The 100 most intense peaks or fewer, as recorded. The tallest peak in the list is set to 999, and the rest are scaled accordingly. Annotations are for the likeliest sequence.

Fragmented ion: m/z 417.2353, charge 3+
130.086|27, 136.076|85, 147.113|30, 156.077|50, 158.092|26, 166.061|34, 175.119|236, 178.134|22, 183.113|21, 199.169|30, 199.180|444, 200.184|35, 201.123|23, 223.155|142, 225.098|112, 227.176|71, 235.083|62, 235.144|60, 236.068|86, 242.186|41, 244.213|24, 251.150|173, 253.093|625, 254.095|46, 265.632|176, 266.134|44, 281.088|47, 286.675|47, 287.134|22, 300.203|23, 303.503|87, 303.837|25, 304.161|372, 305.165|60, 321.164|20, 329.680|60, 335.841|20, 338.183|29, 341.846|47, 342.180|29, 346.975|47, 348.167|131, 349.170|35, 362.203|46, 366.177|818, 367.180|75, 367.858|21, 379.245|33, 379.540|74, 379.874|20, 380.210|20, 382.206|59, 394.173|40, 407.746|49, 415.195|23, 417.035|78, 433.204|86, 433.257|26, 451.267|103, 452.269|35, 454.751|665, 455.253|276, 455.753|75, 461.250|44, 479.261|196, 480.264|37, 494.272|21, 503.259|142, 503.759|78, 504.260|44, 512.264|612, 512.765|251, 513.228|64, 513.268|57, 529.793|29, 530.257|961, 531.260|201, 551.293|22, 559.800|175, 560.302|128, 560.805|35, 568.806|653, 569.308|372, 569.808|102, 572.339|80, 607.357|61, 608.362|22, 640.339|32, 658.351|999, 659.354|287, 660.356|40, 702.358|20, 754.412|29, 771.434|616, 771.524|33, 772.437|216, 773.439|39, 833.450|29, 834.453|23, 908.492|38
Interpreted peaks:
* 175.119 = y1
* 304.161 = y2
* 433.204 = y3
* 530.257 = y4
* 265.632 = y4(2+)
* 658.351 = y5
* 329.680 = y5(2+)
* 771.434 = y6
* 908.492 = y7
* 454.751 = y7(2+)
* 303.503 = y7(3+)
* 512.264 = y8(2+)
* 341.846 = y8(3+)
* 568.806 = y9(2+)
* 379.540 = y9(3+)
* 227.176 = b2
* 479.261 = b4
* 158.092 = y1-NH3
* 287.134 = y2-NH3
* 415.195 = y3-H2O
* 513.228 = y4-NH3
* 640.339 = y5-H2O
* 321.164 = y5-NH3(2+)
* 754.412 = y6-NH3
* 503.259 = y8-H2O(2+)
* 559.800 = y9-H2O(2+)
* 461.250 = b4-H2O
* 199.180 = a2
* 451.267 = a4
* 223.155 = internal HI-CO
* 225.098 = internal DH-CO
* 242.186 = internal IK
* 251.150 = internal HI
* 253.093 = internal DH
* 366.177 = internal LDH
* 379.245 = internal HIK
* 494.272 = internal DHIK
* 200.184 = a2 iso1
* 254.095 = internal DH iso1
* 266.134 = y4(2+) iso1
* 303.837 = y7(3+) iso1
* 305.165 = y2 iso1
* 342.180 = y8(3+) iso1
* 367.180 = internal LDH iso1
* 379.874 = y9(3+) iso1
* 380.210 = y9(3+) iso2
* 452.269 = a4 iso1
* 455.253 = y7(2+) iso1
* 455.753 = y7(2+) iso2
* 480.264 = b4 iso1
* 503.759 = y8-H2O(2+) iso1
* 504.260 = y8-H2O(2+) iso2
* 512.765 = y8(2+) iso1
* 513.268 = y8(2+) iso2
* 531.260 = y4 iso1
* 560.302 = y9-H2O(2+) iso1
* 560.805 = y9-H2O(2+) iso2
* 569.308 = y9(2+) iso1
* 569.808 = y9(2+) iso2
* 659.354 = y5 iso1
* 660.356 = y5 iso2
* 772.437 = y6 iso1
* 773.439 = y6 iso2
What it could be:
1. ILDHIKPEER (near certain, 99%)
Theoretical neutral mass: 1248.6826 Da
Matched intensity: 88%
Backbone bonds with an ion: 9 of 9
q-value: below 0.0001
Measured neutral mass: 1248.684 Da
Order not shown by the fragments: none

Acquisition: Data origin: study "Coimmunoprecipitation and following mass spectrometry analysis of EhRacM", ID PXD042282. The sample was taken from Entamoeba histolytica HM-1:IMSS. Recorded for this sample: strain: HM-1:IMSS; material: trophozoites; genotype: HA-EhRacM overexpression; treatment: DSP crosslinking; medium: BIS medium; extract: anti-HA co-immunoprecipitation eluate. Protease for the digest: trypsin. Mass spectrometer: Orbitrap Fusion Lumos.